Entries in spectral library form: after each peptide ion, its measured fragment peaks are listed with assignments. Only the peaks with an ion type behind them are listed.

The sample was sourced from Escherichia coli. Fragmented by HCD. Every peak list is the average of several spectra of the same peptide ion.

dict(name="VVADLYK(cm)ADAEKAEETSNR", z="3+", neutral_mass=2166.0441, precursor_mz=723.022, mz=[171.149, 175.119, 199.144, 286.140, 300.156, 385.209, 467.734, 606.285, 660.806, 735.326, 806.365, 934.459, 975.965, 1034.499, 1063.506, 1134.543, 1249.568, 1320.605], intensity=[100.0, 13.8, 54.5, 9.0, 13.0, 11.2, 9.5, 21.5, 9.5, 31.7, 50.2, 16.0, 10.6, 19.4, 7.8, 12.9, 15.4, 24.4], assignment=["a2", "y1", "b2", "VAD internal", "ADL internal", "b4", "y8++", "y5", "y12++", "y6", "y7", "y8", "y17-H2O++", "y18++", "y9", "y10", "y11", "y12"])
P(correct): 99%

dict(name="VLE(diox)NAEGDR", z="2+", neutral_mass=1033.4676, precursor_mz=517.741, mz=[72.081, 84.045, 86.097, 87.056, 102.055, 112.087, 158.092, 175.119, 185.165, 186.087, 201.086, 213.159, 297.119, 315.130, 347.167, 458.199, 476.209, 547.247, 644.263, 661.289], intensity=[100.0, 9.2, 42.3, 4.0, 17.2, 4.8, 5.7, 29.6, 56.6, 6.9, 3.5, 25.2, 5.0, 5.1, 27.4, 3.9, 17.2, 18.1, 7.0, 44.9], assignment=["Imm-V", "Imm-E-H2O", "Imm-L/I", "Imm-N", "Imm-E", "Imm-R-NH3", "y1-NH3", "y1", "a2", "NA internal", "AE internal", "b2", "NAE-H2O internal", "NAE internal", "y3", "y4-H2O", "y4", "y5", "y6-NH3", "y6"])
P(correct): 99%

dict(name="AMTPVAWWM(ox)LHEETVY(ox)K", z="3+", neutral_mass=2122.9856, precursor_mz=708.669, mz=[147.113, 159.092, 175.090, 203.085, 268.165, 280.165, 298.176, 304.131, 308.161, 326.171, 369.214, 454.244, 684.325, 780.875, 812.877, 921.418, 1034.510, 1117.556, 1118.556, 1303.632, 1304.651], intensity=[74.2, 49.7, 100.0, 97.3, 49.0, 46.0, 21.1, 33.2, 14.5, 46.0, 14.6, 15.8, 12.6, 15.8, 24.3, 24.8, 15.1, 16.4, 17.5, 12.7, 12.8], assignment=["y1", "Imm-W", "a2", "b2", "PVA internal", "TPV-H2O internal", "TPV internal", "b3", "y2-H2O", "y2", "TPVA internal", "PVAW internal", "y10++", "y12-CH4SO++", "y12++", "y7", "y8", "y9-CH4SO", "y9-CH4SO iso1", "y10-CH4SO", "y10-CH4SO iso1"])
P(correct): 95%